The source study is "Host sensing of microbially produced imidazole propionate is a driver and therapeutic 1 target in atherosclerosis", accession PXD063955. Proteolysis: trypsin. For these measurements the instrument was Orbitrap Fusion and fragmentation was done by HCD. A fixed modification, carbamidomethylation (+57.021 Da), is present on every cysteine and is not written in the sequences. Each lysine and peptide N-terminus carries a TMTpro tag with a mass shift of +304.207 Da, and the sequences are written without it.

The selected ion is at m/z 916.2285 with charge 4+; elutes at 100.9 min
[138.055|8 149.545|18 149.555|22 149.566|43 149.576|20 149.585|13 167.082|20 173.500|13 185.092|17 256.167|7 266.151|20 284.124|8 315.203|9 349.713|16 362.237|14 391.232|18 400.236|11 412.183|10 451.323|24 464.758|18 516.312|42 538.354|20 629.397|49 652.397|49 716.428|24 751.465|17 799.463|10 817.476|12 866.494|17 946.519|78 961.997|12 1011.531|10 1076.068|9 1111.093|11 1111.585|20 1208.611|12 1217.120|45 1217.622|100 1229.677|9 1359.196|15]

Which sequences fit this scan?
- GPGLSTEPSVPDAQVSTRPSQSAGNADVNSK (confidence 0.99)

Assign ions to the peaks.
* 1217.622 = y21²⁺ iso1
* 946.519 = b7
* 629.397 = b4
* 652.397 = y3
* 1217.120 = y21²⁺
* 516.312 = b3
* 716.428 = b5
* 451.323 = y1
* 538.354 = y2
* 167.082 = int. PS-H2O
* 185.092 = int. PS
* 866.494 = y5
* 751.465 = y4
* 362.237 = b1
* 961.997 = y16²⁺
* 817.476 = b6
* 1208.611 = y21-NH3²⁺
* 799.463 = b6-H2O
* 1011.531 = y17²⁺
* 412.183 = int. PDAQ
* 1229.677 = b10
* 284.124 = int. PDA

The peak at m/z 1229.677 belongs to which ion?
m/z 1229.677 = b10; the first 10 residues (GPGLSTEPSV), charge 1+.

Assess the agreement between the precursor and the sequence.
The mass error is +0.2 ppm, as the calculated m/z is 916.2283.